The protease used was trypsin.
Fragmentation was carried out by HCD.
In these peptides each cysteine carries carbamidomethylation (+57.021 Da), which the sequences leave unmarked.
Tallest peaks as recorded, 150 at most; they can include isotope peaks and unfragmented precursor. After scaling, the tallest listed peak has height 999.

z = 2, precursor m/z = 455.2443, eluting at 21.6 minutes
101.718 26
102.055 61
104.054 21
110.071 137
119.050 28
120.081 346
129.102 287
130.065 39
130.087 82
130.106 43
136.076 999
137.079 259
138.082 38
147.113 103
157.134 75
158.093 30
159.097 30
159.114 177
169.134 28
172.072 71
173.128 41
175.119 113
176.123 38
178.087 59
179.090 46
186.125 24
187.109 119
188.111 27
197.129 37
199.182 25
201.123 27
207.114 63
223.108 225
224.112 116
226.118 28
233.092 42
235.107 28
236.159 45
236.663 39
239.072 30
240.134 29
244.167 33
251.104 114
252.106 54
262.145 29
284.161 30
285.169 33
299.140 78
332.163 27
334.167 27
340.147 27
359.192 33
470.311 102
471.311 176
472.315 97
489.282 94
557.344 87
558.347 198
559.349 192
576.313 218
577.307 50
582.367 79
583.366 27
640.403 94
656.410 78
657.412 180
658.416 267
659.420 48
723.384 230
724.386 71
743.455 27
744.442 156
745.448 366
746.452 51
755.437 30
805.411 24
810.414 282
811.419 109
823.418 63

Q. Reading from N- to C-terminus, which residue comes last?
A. That is arginine (R).

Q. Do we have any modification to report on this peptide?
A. Negative.

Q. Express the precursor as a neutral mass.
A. 908.474 Da; that is (m/z − 1.00728) times 2.

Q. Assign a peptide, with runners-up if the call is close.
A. {"VSFSNISR": 0.99}

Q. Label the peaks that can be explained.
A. 120.081 (imm F), 810.414 (y7+), 723.384 (y6+), 576.313 (y5+), 159.114 (a2+), 187.109 (b2+), 175.119 (y1+), 811.419 (y7+ 13C), 489.282 (y4+), 724.386 (y6+ 13C), 176.123 (y1+ 13C), 158.093 (y1-NH3+), 188.111 (b2+ 13C)

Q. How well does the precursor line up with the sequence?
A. Calc. m/z 455.2431, error +2.7 ppm.

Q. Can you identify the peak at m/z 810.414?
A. The identity of the m/z 810.414 peak is y7+: the last 7 residues (SFSNISR), charge 1+.

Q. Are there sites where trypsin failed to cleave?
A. No.